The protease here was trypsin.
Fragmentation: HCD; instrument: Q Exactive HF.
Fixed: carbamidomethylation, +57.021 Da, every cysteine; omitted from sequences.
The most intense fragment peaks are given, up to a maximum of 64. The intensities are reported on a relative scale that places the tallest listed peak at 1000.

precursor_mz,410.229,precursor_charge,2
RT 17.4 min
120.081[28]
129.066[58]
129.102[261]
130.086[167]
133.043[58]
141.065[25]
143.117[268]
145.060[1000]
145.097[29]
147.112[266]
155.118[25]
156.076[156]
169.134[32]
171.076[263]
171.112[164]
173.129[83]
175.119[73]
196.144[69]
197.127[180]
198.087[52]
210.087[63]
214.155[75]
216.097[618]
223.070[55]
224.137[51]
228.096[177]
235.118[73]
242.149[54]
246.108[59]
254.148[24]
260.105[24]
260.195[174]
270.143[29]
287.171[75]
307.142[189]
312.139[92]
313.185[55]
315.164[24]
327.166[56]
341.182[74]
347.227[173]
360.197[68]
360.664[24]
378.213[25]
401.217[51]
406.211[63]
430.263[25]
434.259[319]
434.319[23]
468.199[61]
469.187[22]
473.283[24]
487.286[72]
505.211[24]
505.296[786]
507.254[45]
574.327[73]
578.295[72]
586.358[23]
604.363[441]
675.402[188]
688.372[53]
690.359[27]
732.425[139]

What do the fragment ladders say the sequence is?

The precursor at m/z 410.229, charge 2+, has a neutral mass of 818.443 Da.

Start at 19.018 (water plus a proton) and follow the y series from the C-terminus:
y1 147.112: +128.094 = K
y2 260.195: +113.083 = L/I
y3 347.227: +87.032 = S
y4 434.259: +87.032 = S
y5 505.296: +71.037 = A
y6 604.363: +99.067 = V
y7 675.402: +71.039 = A
y8 732.425: +57.023 = G
Gap from the last y ion to MH+: 87.03 = S

b ladder (N-terminus first), start = proton (1.007):
b2 145.060: +144.053 = a gap, perhaps G + S
b3 216.097: +71.037 = A
b4 315.164: +99.067 = V

Spectrum assigned to SGAVASSLK (calc. 818.450 Da). The mass differences alone cannot distinguish L from I.

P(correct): 99%
What each peak is:
129.066  internal-GA
129.102  y1-H2O
130.086  y1-NH3
143.117  internal-AV-CO
145.060  b2
147.112  y1
171.112  internal-AV
198.087  b3-H2O
216.097  b3
228.096  internal-ASS-H2O
242.149  internal-AVA
246.108  internal-ASS
260.195  y2
287.171  a4
315.164  b4
347.227  y3
434.259  y4
487.286  y5-H2O
505.296  y5
586.358  y6-H2O
604.363  y6
675.402  y7
732.425  y8
Probable co-eluting peptide: MNTLANR (2+, m/z 410.21): y1 175.119, y3 360.197, y4 473.283, y5 574.327, y6 688.372